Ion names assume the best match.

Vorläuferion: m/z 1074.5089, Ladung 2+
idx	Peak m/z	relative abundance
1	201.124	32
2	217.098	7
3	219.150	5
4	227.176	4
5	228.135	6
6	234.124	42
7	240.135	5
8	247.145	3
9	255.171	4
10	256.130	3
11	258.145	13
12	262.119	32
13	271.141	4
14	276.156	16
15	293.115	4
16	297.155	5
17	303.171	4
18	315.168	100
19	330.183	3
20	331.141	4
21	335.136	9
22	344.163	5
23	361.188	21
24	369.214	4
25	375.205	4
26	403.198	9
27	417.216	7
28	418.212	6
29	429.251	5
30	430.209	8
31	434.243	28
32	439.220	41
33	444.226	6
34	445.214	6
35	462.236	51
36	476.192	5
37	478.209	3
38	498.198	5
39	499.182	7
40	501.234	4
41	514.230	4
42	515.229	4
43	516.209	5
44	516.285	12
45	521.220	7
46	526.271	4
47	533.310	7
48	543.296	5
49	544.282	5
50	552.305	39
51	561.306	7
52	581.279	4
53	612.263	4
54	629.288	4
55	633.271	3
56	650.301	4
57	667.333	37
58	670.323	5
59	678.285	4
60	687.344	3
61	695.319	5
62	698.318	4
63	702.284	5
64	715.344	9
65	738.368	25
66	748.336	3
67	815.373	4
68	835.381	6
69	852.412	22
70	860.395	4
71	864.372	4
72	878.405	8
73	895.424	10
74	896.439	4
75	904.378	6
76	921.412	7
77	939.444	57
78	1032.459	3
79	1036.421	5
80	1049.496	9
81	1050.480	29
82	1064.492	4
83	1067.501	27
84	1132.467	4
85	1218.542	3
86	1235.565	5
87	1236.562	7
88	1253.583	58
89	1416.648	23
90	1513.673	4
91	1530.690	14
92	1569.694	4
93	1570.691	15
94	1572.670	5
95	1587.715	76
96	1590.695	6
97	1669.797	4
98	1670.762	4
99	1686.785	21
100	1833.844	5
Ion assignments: 276.156 (y2), 439.220 (y3), 552.305 (y4), 667.333 (y5), 738.368 (y6), 852.412 (y7), 939.444 (y8), 1067.501 (y9), 1253.583 (y10), 1416.648 (y11), 1530.690 (y12), 1587.715 (y13), 1686.785 (y14), 1833.844 (y15), 201.124 (b2), 315.168 (b3), 462.236 (b4), 561.306 (b5), 258.145 (y2-H2O), 650.301 (y5-NH3), 835.381 (y7-NH3), 1049.496 (y9-H2O), 1050.480 (y9-NH3), 1235.565 (y10-H2O), 1236.562 (y10-NH3), 1513.673 (y12-NH3), 1569.694 (y13-H2O), 1570.691 (y13-NH3), 297.155 (b3-H2O), 444.226 (b4-H2O), 445.214 (b4-NH3), 543.296 (b5-H2O), 544.282 (b5-NH3), 715.344 (b7-NH3), 878.405 (b8-NH3), 1064.492 (b9-NH3), 434.243 (a4), 533.310 (a5), 219.150 (internal FV-CO), 228.135 (internal IN), 234.124 (internal NF-CO), 247.145 (internal FV), 262.119 (internal NF), 271.141 (internal VGN), 293.115 (internal YE), 335.136 (internal GNY), 361.188 (internal NFV), 375.205 (internal INF), 418.212 (internal NFVG), 478.209 (internal YWQ), 521.220 (internal GNYW)
Sequence: SINFVGNYWQSNADLYEK
Confidence in the match: 0.99
Formula: C98H138N24O31; Precursor mass error: +3.4 ppm; Explained intensity: 80%; Cleavages seen: 15 of 17; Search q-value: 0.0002; From protein: Arylphorin (LOC113516268, Q24995); Location: 364-381; Protein's organism: Galleria mellonella

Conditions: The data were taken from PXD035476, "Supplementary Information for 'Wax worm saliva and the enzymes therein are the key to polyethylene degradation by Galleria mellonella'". The sample under study is from Galleria mellonella. Protein cleavage by trypsin. Data acquired on Q Exactive HF.